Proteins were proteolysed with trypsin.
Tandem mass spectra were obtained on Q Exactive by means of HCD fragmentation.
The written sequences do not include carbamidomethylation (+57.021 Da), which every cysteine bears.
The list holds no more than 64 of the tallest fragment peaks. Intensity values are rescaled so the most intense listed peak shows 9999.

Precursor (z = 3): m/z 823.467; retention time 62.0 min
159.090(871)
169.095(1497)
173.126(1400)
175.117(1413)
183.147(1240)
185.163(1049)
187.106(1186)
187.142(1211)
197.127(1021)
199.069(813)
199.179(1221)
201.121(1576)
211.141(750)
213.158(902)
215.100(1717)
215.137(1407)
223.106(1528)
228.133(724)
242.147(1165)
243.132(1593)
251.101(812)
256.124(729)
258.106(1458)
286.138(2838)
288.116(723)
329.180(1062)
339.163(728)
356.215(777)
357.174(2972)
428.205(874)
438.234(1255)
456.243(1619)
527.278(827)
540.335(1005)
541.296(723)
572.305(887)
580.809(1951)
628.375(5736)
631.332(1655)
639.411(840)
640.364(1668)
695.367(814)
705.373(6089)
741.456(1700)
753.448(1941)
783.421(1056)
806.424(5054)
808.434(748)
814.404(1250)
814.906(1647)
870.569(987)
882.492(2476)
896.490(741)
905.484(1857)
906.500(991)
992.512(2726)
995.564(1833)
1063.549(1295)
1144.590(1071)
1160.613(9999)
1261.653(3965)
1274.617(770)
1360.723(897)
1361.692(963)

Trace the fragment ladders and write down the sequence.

Precursor neutral mass is 2467.379 Da (m/z 823.467, charge state 3+).

y series, C-terminal residue first, counted from water plus a proton (19.018):
y ion 705.373: +686.355 = a gap of unknown composition
y ion 806.424: +101.051 = T
y ion 905.484: +99.060 = V
y ion 992.512: +87.028 = S
y ion 1063.549: +71.037 = A
y ion 1160.613: +97.064 = P
y ion 1261.653: +101.040 = T
y ion 1360.723: +99.070 = V
Gap from the last y ion to MH+: 1107.66 = a gap of unknown composition

The b-ion series, read from the N-terminus, with a start of 1.007 (one proton):
b2 215.100: +214.093 = a gap (could be D + V, in either order)
b3 286.138: +71.038 = A
b4 357.174: +71.036 = A
b5 456.243: +99.069 = V
b6 527.278: +71.035 = A
b7 640.364: +113.086 = L/I
b8 753.448: +113.084 = L/I
b9 882.492: +129.044 = E
b10 995.564: +113.072 = L/I

Across the two ladders, b 995.564 to the complement of y 1360.723: 113.11 = L/I

Sequence with mass gaps: (214.093 Da)AAVALLELLVTPASVT(686.355 Da). Leu and Ile weigh the same, so both are written L.

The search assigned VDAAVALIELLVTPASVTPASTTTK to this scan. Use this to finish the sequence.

VD weighs 214.095, for the gap of 214.093.
PASTTTK weighs 686.360, for the gap of 686.355.
Whole peptide: calculated 2467.379 Da, measured 2467.379.

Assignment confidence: confident, 99%
Fragment assignments:
| m/z | ion |
|---|---|
| 705.373 | y7 |
| 806.424 | y8 |
| 905.484 | y9 |
| 992.512 | y10 |
| 1063.549 | y11 |
| 1160.613 | y12 |
| 580.809 | y12^2+ |
| 1261.653 | y13 |
| 631.332 | y13^2+ |
| 1360.723 | y14 |
| 215.100 | b2 |
| 286.138 | b3 |
| 357.174 | b4 |
| 456.243 | b5 |
| 527.278 | b6 |
| 640.364 | b7 |
| 753.448 | b8 |
| 882.492 | b9 |
| 995.564 | b10 |
| 572.305 | y12-17^2+ |
| 906.500 | y18-17^2+ |
| 339.163 | b4-18 |
| 438.234 | b5-18 |
| 187.106 | a2 |
| 329.180 | a4 |
| 169.095 | internal-PA |
| 173.126 | internal-VT-28 |
| 185.163 | internal-LV-28 |
| 201.121 | internal-VT |
| 213.158 | internal-LV |
| 215.137 | internal-IE-28 |
| 242.147 | internal-AAV |
| 243.132 | internal-IE |
| 258.106 | internal-DAA |
| 356.215 | internal-LIE |